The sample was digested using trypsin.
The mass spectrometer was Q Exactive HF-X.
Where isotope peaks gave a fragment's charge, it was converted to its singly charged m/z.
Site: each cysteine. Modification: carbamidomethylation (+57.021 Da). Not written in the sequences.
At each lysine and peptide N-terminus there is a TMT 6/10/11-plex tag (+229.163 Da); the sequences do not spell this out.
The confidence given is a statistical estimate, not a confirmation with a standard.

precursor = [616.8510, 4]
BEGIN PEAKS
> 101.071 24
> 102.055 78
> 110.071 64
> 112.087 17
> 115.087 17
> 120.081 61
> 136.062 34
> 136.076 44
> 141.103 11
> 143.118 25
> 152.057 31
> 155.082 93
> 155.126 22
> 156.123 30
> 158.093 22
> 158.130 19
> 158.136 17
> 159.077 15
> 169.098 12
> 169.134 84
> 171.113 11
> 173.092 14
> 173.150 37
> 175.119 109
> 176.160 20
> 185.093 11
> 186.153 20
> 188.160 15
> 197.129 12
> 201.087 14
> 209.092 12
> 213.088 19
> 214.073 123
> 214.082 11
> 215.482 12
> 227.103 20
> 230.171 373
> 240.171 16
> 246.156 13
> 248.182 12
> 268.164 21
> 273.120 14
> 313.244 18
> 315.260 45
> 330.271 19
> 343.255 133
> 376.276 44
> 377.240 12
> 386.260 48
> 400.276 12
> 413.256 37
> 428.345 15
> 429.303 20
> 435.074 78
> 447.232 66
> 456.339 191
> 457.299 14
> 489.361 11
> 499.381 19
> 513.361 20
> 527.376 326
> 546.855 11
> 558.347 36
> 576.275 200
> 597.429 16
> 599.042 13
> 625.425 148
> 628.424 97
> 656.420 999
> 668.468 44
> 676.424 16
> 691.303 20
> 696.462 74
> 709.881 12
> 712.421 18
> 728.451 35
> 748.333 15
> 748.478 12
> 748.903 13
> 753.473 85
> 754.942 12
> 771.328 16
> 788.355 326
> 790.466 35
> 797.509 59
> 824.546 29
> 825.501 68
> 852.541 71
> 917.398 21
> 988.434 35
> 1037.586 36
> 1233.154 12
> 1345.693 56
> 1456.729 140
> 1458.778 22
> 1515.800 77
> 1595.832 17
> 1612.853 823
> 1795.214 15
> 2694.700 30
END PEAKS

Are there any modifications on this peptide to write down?
No, none to report.

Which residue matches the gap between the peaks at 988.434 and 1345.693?
The residue mass of lysine (K) with a TMT 6/10/11-plex tag is 357.258, which matches the gap of 357.259.

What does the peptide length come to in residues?
The peptide is 19 residues long.

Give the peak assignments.
b_4 at 656.420 | y_13 at 1612.853 | whole tag at 230.171 | y_7 at 788.355 | b_3 at 527.376 | y_5 at 576.275 | b_2 at 456.339 | PGIK internal at 625.425 | b_1 at 343.255 | y_1 at 175.119 | a_4 at 628.424 | PG internal at 155.082 | b_5 at 753.473 | PV-CO internal at 169.134 | immonium E at 102.055 | y_12 at 1515.800 | PGIKA internal at 696.462 | b_6 at 852.541 | PGIKAE internal at 825.501 | y_4 at 447.232 | y_10 at 1345.693 | a_1 at 315.260 | KAE internal at 558.347 | y_9 at 988.434 | a_6 at 824.546 | GI-CO internal at 143.118 | y_1-NH3 at 158.093 | y_11 at 1458.778 | PGI internal at 268.164 | y_8 at 917.398 | EP internal at 227.103 | y_6 at 691.303 | KA internal at 429.303 | PD internal at 213.088 | a_3 at 499.381 | y_13-NH3 at 1595.832 | immonium R-NH3 at 112.087 | y_7-NH3 at 771.328 | a_2 at 428.345 | AE internal at 201.087 | SNA internal at 273.120 | AE-CO internal at 173.092 | y_2 at 246.156 | PV internal at 197.129 | EP-H2O internal at 209.092 | GI internal at 171.113 | PD-CO internal at 185.093

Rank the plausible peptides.
LLAEPVPGIKAEPDESNAR (very high)

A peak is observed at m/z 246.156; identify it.
The peak at m/z 246.156 is assigned to y_2, which represents the last 2 residues (AR), charge 1+.

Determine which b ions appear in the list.
b1, b2, b3, b4, b5 and b6.

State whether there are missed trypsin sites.
missed=1; after K10.

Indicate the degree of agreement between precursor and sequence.
The expected m/z is 616.8507, making the error +0.4 ppm.